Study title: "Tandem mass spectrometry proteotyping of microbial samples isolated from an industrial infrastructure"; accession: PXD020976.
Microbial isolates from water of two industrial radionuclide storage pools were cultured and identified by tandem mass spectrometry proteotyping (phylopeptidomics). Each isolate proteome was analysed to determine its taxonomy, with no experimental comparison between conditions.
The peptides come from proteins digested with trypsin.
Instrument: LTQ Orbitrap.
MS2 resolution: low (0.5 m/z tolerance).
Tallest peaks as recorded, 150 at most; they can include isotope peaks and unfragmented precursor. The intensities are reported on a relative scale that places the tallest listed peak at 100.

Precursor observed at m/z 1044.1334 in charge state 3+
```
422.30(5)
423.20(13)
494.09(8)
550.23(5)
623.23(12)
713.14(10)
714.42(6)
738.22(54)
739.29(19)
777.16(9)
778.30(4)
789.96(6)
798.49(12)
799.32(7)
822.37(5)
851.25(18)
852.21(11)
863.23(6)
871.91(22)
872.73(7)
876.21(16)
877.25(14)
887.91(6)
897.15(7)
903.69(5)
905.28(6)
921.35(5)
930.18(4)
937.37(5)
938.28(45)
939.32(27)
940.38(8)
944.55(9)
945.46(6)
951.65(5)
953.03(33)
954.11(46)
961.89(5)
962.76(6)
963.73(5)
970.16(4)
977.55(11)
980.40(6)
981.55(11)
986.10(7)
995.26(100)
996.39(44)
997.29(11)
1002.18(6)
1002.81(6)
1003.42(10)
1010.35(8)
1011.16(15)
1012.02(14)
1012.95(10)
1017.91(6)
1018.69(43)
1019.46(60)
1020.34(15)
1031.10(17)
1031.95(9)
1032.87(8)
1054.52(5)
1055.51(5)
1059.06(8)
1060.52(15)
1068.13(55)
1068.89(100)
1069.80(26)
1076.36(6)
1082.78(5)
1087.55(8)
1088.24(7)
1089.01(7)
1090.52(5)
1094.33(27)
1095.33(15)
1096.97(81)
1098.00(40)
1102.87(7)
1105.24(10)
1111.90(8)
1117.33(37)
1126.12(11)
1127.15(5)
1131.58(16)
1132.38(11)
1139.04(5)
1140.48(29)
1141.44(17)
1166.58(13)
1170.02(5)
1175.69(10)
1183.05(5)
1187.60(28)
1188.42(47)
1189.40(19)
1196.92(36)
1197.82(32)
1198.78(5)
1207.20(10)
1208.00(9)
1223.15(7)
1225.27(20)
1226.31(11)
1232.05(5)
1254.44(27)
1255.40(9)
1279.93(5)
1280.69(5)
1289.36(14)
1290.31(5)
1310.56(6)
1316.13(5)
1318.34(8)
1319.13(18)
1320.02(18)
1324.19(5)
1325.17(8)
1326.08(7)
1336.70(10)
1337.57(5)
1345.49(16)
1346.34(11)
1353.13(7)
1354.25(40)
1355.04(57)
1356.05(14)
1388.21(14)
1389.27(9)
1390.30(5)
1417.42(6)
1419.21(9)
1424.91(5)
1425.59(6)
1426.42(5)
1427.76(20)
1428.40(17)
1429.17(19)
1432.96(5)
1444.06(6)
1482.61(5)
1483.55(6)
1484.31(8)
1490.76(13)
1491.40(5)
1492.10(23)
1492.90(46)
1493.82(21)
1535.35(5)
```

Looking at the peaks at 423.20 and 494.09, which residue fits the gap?
Gap 70.89: alanine (A), residue mass 71.04.

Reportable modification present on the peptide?
Yes. Modification(s): carbamidomethylation on C7.

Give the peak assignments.
  423.20 y3
  494.09 y4
  623.23 y5
  738.22 y6
  739.29 y6 isotope
  798.49 b14++
  851.25 y7
  852.21 y7 isotope
  871.91 b15++
  938.28 y8
  939.32 y8 isotope
  953.03 b16++
  995.26 y9
  996.39 y9 isotope
  1018.69 b17++
  1068.89 b18++
  1076.36 y10-H2O
  1094.33 y10
  1095.33 y10 isotope
  1096.97 b19++
  1140.48 b20++
  1196.92 b21++
  1225.27 y11
  1226.31 y11 isotope
  1254.44 b22++
  1319.13 b23++
  1336.70 y23++
  1355.04 b24++
  1428.40 b25++
  1492.90 b26++

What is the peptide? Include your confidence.
1. MLVDGEC(cam)DHLPEQAFYMVGSIDEAFEK | 99%

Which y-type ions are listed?
y3, y4, y5, y6, y7, y8, y9, y10, y11 and y23.

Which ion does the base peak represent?
At m/z 1068.89: b18++, corresponding to the first 18 residues (MLVDGECDHLPEQAFYMV), charge 2+.